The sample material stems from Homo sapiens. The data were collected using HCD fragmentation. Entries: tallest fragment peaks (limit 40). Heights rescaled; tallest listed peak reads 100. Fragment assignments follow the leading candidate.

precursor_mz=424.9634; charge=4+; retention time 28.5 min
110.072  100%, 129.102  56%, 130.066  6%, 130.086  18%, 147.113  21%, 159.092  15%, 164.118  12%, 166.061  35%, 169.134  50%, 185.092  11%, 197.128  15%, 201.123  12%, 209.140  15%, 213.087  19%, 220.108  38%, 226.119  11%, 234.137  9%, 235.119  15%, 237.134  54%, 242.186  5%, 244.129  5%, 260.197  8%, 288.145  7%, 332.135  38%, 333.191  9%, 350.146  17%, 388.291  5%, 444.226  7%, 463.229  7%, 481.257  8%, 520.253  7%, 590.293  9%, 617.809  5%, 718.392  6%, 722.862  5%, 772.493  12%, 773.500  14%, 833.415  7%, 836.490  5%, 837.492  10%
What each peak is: 147.113 = y(1), 333.191 = y(2), 590.293 = y(4), 718.392 = y(5), 833.415 = y(6), 481.257 = y(7)^2+, 617.809 = y(10)^2+, 235.119 = b(2), 350.146 = b(3), 463.229 = b(4), 520.253 = b(5), 129.102 = y(1)-H2O, 130.086 = y(1)-NH3, 444.226 = y(3)-NH3, 722.862 = y(12)-H2O^2+, 332.135 = b(3)-H2O, 185.092 = internal PD-CO, 213.087 = internal PD, 244.129 = internal DK, 110.072 = immonium H, 159.092 = immonium W
Suggested sequence: HPDLGTDKDKEQWK [very strong, 99%]
Mods: none | Theoretical neutral mass: 1695.8216 Da | Matched intensity: 54% | Bonds covered: 10 of 13 | Species: Homo sapiens | Order not shown by the fragments: H1-P2, T6-D7, E11-Q12